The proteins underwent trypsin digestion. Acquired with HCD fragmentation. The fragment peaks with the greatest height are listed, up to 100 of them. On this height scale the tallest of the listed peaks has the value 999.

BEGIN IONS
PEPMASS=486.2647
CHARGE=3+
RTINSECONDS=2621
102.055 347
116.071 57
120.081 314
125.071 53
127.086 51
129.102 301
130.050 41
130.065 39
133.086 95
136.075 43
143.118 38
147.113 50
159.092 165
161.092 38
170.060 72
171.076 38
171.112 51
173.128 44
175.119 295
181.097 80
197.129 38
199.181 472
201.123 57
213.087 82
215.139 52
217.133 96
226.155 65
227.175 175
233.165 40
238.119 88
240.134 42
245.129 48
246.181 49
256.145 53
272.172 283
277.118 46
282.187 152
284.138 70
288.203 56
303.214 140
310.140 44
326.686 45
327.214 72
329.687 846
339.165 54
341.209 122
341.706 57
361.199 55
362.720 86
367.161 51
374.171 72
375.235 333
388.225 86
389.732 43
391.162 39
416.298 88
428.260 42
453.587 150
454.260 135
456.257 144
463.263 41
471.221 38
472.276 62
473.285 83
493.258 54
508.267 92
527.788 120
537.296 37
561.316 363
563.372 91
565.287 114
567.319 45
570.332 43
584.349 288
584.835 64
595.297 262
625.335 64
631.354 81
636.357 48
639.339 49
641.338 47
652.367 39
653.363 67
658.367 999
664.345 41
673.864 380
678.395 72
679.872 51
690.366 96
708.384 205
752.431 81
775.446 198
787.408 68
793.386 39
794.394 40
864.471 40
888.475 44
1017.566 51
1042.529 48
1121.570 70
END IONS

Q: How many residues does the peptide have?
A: 13 amino acid residues.

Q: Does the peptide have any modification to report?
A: Nope.

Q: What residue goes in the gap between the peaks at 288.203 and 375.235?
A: The interval measures 87.032 and matches serine (S), residue mass 87.032.

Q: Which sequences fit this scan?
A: LLSTGPTEPWSIR (prob. 99%)

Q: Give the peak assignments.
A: 102.055 = imm. E; 159.092 = imm. W; 175.119 = y1; 199.181 = a2; 227.175 = b2; 288.203 = y2; 329.687 = y5^2; 375.235 = y3; 472.276 = b5; 493.258 = y8^2; 561.316 = y4; 641.338 = y5-NH3; 652.367 = b7-H2O; 658.367 = y5; 787.408 = y6; 1042.529 = y9

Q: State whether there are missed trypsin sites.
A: No, none.

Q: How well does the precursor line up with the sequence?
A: Since the calculated m/z is 486.2647, the error works out to +0.1 ppm.